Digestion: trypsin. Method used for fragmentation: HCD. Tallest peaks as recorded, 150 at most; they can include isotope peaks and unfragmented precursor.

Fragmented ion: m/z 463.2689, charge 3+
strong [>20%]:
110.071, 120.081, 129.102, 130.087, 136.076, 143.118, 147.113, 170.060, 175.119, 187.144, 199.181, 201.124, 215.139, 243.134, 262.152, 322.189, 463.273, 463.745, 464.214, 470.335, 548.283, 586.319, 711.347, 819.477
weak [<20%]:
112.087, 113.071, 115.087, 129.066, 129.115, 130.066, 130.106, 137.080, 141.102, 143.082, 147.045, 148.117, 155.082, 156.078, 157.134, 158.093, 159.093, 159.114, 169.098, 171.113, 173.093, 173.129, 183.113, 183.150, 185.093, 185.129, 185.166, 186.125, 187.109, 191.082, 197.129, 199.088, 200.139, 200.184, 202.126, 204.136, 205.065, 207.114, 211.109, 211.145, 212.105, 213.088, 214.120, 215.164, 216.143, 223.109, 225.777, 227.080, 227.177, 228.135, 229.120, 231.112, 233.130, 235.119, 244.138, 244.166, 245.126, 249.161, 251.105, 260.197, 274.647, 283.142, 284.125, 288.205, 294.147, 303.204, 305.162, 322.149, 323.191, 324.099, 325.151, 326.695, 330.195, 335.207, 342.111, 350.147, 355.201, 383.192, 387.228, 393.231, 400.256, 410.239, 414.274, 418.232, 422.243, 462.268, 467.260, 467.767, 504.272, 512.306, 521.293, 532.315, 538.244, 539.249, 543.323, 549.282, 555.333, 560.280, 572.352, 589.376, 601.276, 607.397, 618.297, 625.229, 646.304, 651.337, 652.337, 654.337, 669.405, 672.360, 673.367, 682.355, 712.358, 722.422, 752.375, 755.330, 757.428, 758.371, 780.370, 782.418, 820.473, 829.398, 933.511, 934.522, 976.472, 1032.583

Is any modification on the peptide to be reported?
None.

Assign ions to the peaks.
y1 147.113
y2 260.197
y3^2 187.144
y4 470.335
y5 607.397
y6 722.422
y7 819.477
y7^2 410.239
y8 933.511
y8^2 467.260
y9 1032.583
b2 227.177
y1-18 129.102
y1-17 130.087
a2 199.181
prec^3 463.273
internal PDH 350.147
internal PDHPI 560.280
internal PDHPII 673.367
Imm-H 110.071
y1 isotope 148.117
a2 isotope 200.184
y7 isotope 820.473
y8 isotope 934.522

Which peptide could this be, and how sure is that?
1. ILEVNPDHPIIK (99%)

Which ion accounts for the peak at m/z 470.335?
The ion at m/z 470.335 is y4, corresponding to the last 4 residues (PIIK), charge 1+.

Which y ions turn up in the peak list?
y1, y2, y3, y4, y5, y6, y7, y8 and y9.

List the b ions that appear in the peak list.
b2.

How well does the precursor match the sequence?
That is an error of -1.6 ppm, since the calculated m/z is 463.2696.